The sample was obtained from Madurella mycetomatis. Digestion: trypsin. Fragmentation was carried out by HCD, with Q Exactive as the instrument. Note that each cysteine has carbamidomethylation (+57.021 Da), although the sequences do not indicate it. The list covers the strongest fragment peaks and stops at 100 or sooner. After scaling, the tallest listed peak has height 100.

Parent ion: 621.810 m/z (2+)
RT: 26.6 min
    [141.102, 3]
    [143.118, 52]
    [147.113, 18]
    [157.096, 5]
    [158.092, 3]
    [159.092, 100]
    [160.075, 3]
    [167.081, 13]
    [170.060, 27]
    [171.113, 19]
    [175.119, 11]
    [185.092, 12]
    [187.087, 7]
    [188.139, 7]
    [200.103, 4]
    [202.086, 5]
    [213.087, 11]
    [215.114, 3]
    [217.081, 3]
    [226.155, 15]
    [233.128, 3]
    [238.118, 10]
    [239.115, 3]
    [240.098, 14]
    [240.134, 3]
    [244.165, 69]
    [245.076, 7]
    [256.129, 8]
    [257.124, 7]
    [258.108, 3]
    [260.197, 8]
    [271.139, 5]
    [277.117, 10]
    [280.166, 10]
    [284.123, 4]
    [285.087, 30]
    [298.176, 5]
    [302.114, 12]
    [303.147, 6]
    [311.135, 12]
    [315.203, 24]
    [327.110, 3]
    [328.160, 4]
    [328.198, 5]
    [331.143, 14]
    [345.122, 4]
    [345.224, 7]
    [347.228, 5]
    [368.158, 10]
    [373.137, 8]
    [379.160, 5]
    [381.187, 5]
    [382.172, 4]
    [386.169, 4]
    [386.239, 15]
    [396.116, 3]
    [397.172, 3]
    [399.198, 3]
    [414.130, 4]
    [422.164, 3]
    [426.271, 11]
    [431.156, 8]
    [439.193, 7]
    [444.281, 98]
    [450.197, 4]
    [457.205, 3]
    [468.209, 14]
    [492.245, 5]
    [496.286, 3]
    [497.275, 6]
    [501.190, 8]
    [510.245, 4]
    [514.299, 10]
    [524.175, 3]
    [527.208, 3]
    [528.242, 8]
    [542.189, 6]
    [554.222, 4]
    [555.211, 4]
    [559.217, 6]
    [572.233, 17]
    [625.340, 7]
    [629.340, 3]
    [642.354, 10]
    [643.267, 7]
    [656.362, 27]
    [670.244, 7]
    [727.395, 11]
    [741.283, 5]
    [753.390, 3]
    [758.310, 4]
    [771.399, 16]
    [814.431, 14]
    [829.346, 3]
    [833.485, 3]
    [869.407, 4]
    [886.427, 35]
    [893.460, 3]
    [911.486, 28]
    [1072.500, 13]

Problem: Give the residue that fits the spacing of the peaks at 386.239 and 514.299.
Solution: The distance between the peaks is 128.060, which fits the residue mass of glutamine (Q), 128.059.

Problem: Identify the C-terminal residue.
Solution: It is lysine (K).

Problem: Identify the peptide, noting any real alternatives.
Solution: AVWDEQQAAPK
Posterior probability: 99%
Not ruled out: none close

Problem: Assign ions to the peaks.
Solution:
mz,ion
143.118,a2
147.113,y1
159.092,imm W
171.113,b2
226.155,y2-H2O
240.134,int. AAP
244.165,y2
271.139,int. QAA
298.176,y3-NH3
315.203,y3
328.160,int. QQA
368.158,int. EQQ-H2O
373.137,int. DEQ
386.169,int. EQQ
386.239,y4
399.198,int. QQAA
431.156,int. WDE
457.205,int. EQQA
497.275,y5-NH3
501.190,int. DEQQ
514.299,y5
528.242,y9-NH3++
559.217,int. WDEQ
642.354,y6
753.390,y7-H2O
771.399,y7
869.407,y8-NH3
886.427,y8
1072.500,y9